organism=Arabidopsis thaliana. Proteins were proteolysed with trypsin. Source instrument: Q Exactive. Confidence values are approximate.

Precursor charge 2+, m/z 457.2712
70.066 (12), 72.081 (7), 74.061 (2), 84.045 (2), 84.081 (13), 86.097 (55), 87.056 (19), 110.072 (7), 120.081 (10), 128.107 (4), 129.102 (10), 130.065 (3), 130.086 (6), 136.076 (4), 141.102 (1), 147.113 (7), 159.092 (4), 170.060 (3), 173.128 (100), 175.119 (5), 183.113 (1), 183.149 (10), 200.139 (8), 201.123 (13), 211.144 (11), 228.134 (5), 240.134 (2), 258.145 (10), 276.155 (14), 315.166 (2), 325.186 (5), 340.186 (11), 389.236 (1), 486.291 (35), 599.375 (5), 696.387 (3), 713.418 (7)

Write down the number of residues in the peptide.
The peptide has 8 residues.

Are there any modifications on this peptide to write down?
No reportable modification.

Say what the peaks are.
70.07 (imm. P), 84.05 (imm. E-18), 84.08 (imm. K-17), 86.10 (imm. L/I), 87.06 (imm. N), 129.10 (y1-18), 130.09 (y1-17), 147.11 (y1), 173.13 (a2), 183.11 (b2-18), 183.15 (int LP-28), 200.14 (int LN-28), 201.12 (b2), 211.14 (int LP), 228.13 (int LN), 258.15 (y2-18), 276.16 (y2), 315.17 (b3), 325.19 (int NLP), 340.19 (int PIE), 389.24 (y3), 486.29 (y4), 599.38 (y5), 696.39 (y6-17), 713.42 (y6)

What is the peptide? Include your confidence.
- SLNLPIEK (prob. 0.99)

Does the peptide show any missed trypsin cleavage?
Zero missed sites.

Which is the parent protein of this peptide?
Vacuolar-sorting receptor 7 (VSR7, Q8L7E3), residues 329 to 336; number of other genes with the same peptide: 4.

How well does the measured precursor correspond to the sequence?
That is an error of -0.2 ppm, since the calculated m/z is 457.2713.